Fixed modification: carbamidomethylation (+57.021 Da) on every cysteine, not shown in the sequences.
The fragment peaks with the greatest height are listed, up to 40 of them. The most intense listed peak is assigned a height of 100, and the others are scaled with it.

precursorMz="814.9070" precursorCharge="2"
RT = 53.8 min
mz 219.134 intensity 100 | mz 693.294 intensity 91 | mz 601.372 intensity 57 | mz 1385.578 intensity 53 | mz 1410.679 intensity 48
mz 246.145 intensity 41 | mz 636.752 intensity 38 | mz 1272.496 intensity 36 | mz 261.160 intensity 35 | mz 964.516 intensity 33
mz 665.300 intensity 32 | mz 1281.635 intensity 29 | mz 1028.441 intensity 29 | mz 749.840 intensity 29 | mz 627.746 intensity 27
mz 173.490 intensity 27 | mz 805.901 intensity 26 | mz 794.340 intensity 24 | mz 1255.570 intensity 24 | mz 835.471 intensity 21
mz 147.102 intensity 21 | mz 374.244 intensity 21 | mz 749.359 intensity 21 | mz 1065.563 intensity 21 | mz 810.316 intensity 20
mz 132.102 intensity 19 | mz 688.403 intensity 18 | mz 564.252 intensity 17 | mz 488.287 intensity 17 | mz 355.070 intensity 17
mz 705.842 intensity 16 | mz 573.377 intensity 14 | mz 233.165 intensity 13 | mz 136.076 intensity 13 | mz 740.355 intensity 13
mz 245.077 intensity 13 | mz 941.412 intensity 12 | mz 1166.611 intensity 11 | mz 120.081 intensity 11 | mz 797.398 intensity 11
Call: LFIGGLSFETTDESL, very high, 99%
PTMs: none
Matched intensity: 58%
Measured neutral mass: 1627.799 Da
Termini: one end was not made by the enzyme
Fragment matches:
F immonium 120.081
y1+ 132.102
y2+ 219.134
a2+ 233.165
int(DE) 245.077
b2+ 261.160
b3+ 374.244
b5+ 488.287
y5+ 564.252
a6+ 573.377
b6+ 601.372
y6+ 665.300
b7+ 688.403
y7+ 794.340
parent-H2O++ 805.901
b8+ 835.471
y8+ 941.412
b9+ 964.516
y9+ 1028.441
b10+ 1065.563
b11+ 1166.611
y12+ 1255.570
b12+ 1281.635
b13+ 1410.679

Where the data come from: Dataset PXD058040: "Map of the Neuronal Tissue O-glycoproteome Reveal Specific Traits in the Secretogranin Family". Derived from Homo sapiens. Conditions of this sample: strain: SH-SY5Y; material: conditioned culture medium (secretome); genotype: wild type; medium: serum-free RPMI. Proteins were digested with trypsin. Tandem mass spectra were obtained on Orbitrap Fusion by means of HCD fragmentation.